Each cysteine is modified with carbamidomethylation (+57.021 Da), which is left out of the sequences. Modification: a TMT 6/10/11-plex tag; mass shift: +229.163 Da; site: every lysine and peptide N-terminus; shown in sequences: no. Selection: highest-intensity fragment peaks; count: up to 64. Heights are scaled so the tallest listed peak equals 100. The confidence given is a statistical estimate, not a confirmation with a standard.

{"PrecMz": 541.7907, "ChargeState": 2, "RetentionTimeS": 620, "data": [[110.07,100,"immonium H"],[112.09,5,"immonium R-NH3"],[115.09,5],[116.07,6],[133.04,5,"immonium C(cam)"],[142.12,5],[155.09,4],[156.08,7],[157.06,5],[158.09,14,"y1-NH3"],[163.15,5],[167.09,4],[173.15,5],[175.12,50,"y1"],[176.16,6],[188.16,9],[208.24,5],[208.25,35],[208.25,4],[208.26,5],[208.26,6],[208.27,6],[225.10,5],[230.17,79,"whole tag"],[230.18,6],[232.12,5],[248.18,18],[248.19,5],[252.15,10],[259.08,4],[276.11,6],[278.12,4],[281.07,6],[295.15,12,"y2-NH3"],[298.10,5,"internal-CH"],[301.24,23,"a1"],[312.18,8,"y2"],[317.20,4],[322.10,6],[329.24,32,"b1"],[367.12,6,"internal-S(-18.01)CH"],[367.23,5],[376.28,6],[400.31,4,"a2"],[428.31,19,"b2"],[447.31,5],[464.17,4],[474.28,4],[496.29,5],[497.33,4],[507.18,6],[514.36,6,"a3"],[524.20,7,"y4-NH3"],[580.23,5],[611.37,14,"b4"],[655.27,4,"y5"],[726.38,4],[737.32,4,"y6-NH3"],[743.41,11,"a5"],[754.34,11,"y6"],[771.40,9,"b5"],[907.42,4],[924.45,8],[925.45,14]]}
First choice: VVNS(-18.01)CHR 90%
Monoisotopic mass: 1081.5654 Da
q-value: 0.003
Protein's organism: Homo sapiens
Order taken from the database: N3-S4

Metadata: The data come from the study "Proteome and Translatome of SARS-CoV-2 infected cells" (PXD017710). The sample derives from Homo sapiens. The sample: run type: fraction series; material: cells; fraction: 8. The proteins underwent trypsin digestion. Fragmentation by HCD; spectra measured on Q Exactive HF.